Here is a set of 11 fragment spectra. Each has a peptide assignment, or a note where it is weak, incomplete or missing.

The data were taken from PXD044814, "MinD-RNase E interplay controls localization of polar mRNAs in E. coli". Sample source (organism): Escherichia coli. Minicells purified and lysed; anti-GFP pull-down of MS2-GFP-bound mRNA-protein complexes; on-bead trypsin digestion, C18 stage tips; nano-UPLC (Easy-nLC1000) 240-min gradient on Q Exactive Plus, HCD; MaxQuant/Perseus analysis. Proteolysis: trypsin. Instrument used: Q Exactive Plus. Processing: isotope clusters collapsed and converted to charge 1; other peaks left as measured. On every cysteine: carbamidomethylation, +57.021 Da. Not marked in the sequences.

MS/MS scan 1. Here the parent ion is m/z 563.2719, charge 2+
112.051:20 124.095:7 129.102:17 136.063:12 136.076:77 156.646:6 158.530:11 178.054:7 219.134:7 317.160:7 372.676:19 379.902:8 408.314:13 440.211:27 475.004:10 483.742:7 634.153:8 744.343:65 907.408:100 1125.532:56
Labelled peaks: no assignments
Interpretation: unassigned

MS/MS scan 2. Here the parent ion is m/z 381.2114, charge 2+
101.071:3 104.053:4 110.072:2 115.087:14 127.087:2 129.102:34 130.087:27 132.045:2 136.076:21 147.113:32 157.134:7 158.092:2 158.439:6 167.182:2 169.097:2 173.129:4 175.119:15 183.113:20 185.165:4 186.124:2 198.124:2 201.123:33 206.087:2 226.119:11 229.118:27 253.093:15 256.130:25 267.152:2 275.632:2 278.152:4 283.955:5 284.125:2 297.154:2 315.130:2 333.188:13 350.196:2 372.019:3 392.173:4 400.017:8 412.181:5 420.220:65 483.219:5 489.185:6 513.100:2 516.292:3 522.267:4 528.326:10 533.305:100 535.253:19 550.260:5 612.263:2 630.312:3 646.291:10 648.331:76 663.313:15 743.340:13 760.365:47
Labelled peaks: y1 +R at 175.119; y3 +AS at 333.188; y4 +S at 420.220; y5 +L at 533.305; y6 +D at 648.331; b2 +LD at 229.118; y1-NH3 at 158.092; a2 at 201.123
Interpretation: LDLSASR - 90%
Molecular formula: C31H56N10O12
Cleavages seen: 5 of 6
Organism: Escherichia coli

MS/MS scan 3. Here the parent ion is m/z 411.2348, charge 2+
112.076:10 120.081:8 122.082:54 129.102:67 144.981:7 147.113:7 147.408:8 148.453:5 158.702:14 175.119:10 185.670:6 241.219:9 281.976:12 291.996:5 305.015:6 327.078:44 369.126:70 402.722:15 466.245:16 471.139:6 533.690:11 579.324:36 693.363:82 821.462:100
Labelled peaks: y1 +R at 175.119; y4 +FSG at 466.245; y5 +I at 579.324; y6 +N at 693.363; p-NH3++ at 402.722; p at 821.462; imm(F) at 120.081
Interpretation: KNIFSGR - 90%
Molecular formula: C36H60N12O10
Cleavages seen: 4 of 6
Organism: Escherichia coli

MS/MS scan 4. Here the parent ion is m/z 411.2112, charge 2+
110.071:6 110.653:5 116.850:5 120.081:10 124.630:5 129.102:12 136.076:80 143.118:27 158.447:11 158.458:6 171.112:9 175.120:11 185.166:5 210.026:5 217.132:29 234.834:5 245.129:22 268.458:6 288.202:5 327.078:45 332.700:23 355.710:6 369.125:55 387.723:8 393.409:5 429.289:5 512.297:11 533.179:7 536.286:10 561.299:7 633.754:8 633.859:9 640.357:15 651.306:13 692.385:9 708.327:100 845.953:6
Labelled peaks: y1 +R at 175.120; y4 +DFV at 536.286; y5 +D at 651.306; y6 +G at 708.327; b2 +LG at 171.112; a2 at 143.118; imm(F) at 120.081
Interpretation: LGDDFVR - 65%

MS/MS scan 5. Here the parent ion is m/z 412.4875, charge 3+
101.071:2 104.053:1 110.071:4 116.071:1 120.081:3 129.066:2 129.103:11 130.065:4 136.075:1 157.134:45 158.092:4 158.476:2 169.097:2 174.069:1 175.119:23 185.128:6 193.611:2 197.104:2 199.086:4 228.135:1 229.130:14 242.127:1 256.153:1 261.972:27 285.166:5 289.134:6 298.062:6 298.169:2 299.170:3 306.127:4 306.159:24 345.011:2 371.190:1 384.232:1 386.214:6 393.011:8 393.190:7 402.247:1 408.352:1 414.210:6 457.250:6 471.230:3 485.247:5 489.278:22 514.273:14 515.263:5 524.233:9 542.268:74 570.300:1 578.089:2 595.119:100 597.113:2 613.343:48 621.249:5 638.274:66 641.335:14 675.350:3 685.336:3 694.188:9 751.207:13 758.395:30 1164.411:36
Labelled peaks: no assignments
Interpretation: not identified

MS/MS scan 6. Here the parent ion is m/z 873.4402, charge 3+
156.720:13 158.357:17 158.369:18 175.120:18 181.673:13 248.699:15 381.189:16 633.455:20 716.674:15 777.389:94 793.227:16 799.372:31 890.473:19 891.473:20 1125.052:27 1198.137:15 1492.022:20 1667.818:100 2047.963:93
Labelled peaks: no assignments
Interpretation: not identified

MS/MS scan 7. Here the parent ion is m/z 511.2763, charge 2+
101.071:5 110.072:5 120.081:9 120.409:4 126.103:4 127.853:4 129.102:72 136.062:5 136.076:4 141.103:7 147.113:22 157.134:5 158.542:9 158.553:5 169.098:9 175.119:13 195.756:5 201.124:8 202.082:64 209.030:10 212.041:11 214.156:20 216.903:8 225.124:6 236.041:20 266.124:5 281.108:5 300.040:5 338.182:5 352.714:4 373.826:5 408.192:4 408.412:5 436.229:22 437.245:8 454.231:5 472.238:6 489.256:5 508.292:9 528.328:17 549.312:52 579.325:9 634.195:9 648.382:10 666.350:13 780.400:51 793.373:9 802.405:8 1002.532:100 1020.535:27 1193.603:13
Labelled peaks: y1 +R at 175.119; y2 +Y at 338.182; y3 +V at 437.245; y4 +A at 508.292; y5 +A at 579.325; y6 +S at 666.350; y7 +N at 780.400; b2-NH3 at 225.124; a1 at 101.071; a2 at 214.156; imm(Y) at 136.076
Interpretation: QLNSAAVYR - 98%
Molecular formula: C44H72N14O14
Cleavages seen: 7 of 8
Organism: Escherichia coli

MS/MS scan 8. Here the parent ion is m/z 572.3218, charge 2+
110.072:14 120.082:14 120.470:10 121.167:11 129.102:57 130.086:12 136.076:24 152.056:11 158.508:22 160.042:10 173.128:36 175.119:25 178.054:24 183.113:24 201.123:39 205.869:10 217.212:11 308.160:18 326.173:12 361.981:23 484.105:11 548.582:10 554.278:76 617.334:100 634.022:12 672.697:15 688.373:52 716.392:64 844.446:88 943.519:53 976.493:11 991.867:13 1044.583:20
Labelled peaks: y1 +R at 175.119; y9 at 943.519; y10 +T at 1044.583; b2 +VT at 201.123; b2-H2O at 183.113; a2 at 173.128
Interpretation: VTDALAGDIIR - 55%

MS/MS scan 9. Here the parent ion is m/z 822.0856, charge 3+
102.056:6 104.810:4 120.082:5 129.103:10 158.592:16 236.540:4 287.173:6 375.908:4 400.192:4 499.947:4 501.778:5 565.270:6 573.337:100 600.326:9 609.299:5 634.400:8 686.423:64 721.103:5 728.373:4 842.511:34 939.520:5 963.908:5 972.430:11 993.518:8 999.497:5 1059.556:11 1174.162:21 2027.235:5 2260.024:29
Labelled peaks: no assignments
Interpretation: not identified

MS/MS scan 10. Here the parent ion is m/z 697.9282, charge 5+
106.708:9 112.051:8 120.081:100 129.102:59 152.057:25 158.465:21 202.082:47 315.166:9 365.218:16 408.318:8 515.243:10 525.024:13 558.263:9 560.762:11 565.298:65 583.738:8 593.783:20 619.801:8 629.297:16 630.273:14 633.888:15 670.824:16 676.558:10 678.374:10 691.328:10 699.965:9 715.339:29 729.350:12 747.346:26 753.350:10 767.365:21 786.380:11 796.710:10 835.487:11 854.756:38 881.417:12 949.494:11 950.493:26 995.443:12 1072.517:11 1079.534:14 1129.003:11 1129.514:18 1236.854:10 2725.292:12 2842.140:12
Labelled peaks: no assignments
Interpretation: no confident match

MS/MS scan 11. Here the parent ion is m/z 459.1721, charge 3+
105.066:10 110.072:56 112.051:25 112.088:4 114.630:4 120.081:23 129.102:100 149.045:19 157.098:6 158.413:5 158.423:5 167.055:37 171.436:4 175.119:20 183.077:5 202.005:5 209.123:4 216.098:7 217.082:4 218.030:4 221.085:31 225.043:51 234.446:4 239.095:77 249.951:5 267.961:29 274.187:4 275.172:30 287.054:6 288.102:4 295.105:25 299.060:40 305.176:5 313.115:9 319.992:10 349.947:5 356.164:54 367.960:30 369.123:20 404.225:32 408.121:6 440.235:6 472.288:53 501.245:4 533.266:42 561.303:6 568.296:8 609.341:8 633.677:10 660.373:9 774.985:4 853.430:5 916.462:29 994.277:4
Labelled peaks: no assignments
Interpretation: not identified